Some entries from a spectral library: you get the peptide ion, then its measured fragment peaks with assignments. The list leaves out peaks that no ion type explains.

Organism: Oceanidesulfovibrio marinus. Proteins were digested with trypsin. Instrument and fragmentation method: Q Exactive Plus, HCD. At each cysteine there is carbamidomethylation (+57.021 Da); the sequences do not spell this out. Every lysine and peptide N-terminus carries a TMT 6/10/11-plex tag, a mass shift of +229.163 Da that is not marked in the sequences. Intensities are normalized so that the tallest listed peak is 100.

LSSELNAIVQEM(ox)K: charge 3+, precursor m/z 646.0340
[101.071,8] imm Q
[230.170,23] intact tag
[262.159,7] y2(2+)
[299.171,5] internal LNA
[326.681,4] y3(2+)
[343.255,5] b1
[357.177,7] internal ELN
[376.275,78] y1
[381.704,28] y4-18(2+)
[390.711,8] y4(2+)
[430.288,5] b2
[440.245,4] y5(2+)
[459.312,26] y2-64
[517.320,4] b3
[523.310,38] y2
[588.355,30] y3-64
[634.343,4] y3-18
[652.353,39] y3
[716.413,31] y4-64
[741.428,4] b5-18
[759.445,42] b5
[763.392,7] y4-17
[780.410,41] y4
[815.483,26] y5-64
[873.487,35] b6
[879.480,31] y5
[944.525,100] b7
[1057.608,28] b8
[1156.684,9] b9
Estimated confidence: high, 99%

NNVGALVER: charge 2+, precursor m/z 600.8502
[102.055,4] imm E
[112.087,9] imm R-17
[157.108,3] y1-18
[158.092,13] y1-17
[175.119,100] y1
[230.170,67] intact tag
[287.135,10] y2-17
[304.162,4] y2
[316.218,4] a1
[344.212,14] b1
[386.204,5] y3-17
[458.254,12] b2
[529.331,6] a3
[557.326,8] b3
[569.334,4] y5-18
[591.844,6] precursor-18(2+)
[592.337,34] precursor-17(2+)
[614.346,7] b4
[644.371,11] y6
[685.382,25] b5
[743.443,6] y7
[798.467,26] b6
[857.482,8] y8
[897.534,10] b7
[1026.584,12] b8
Estimated confidence: high, 99%

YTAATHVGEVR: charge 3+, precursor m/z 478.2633
[110.071,100] imm H
[112.087,3] imm R-17
[136.075,2] imm Y
[158.092,6] y1-17
[175.119,28] y1
[209.139,6] internal HV-28
[211.119,3] internal TH-28
[230.170,8] intact tag
[237.134,5] internal HV
[239.113,4] internal TH
[257.160,4] y2-17
[274.187,39] y2
[286.138,3] internal VGE
[348.692,17] y6(2+)
[365.238,2] a1
[393.233,4] b1
[399.215,2] y7(2+)
[403.228,2] y3
[423.197,1] internal HVGE
[428.728,8] b6-18(2+)
[437.734,17] b6(2+)
[443.224,1] y4-17
[460.251,49] y4
[472.260,3] precursor-18(3+)
[476.268,1] b2-18
[487.269,2] b7(2+)
[494.279,5] b2
[515.777,3] b8(2+)
[520.775,1] y10(2+)
[537.322,2] a3
[559.319,46] y5
[565.317,14] b3
[580.299,4] b9(2+)
[608.358,2] a4
[636.355,24] b4
[696.378,11] y6
[709.408,4] a5
[719.391,15] b5-18
[737.402,34] b5
[779.421,1] y7-18
[797.421,7] y7
[874.453,1] b6
Estimated confidence: high, 99%